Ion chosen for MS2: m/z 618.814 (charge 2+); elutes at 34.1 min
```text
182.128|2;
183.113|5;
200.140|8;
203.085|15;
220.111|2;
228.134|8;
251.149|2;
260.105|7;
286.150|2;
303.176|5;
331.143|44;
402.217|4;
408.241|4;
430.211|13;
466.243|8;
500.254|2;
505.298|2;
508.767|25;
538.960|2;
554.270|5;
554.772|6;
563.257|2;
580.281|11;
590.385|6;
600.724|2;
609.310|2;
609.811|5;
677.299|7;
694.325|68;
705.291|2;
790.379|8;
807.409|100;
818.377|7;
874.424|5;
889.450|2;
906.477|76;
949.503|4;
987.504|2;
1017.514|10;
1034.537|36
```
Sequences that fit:
1. AMQVINNYQR	very strong, 99%
Modified residues: none | Elemental formula: C52H85N17O16S | Monoisotopic mass: 1235.6081 Da | Explained intensity: 83% | Cleavages seen: 7 of 9 | Protein: Non-secretory ribonuclease (RNASE2, P10153) | Protein positions: 53-62 | Organism: Homo sapiens
Peak labels: 200.140 int(QV-CO) | 203.085 b2 | 228.134 int(QV) | 260.105 int(MQ) | 286.150 y2-NH3 | 303.176 y2 | 331.143 b3 | 402.217 a4 | 430.211 b4 | 466.243 y3 | 563.257 y4-NH3 | 580.281 y4 | 677.299 y5-NH3 | 694.325 y5 | 790.379 y6-NH3 | 807.409 y6 | 889.450 y7-NH3 | 906.477 y7 | 1017.514 y8-NH3 | 1034.537 y8

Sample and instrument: The biological material was derived from Homo sapiens. Experimental condition: material: exosomes (extracellular vesicles) from AML blasts; clinical group: acute myeloid leukemia; method: LC-MS/MS, Q Exactive. The method of fragmentation was HCD.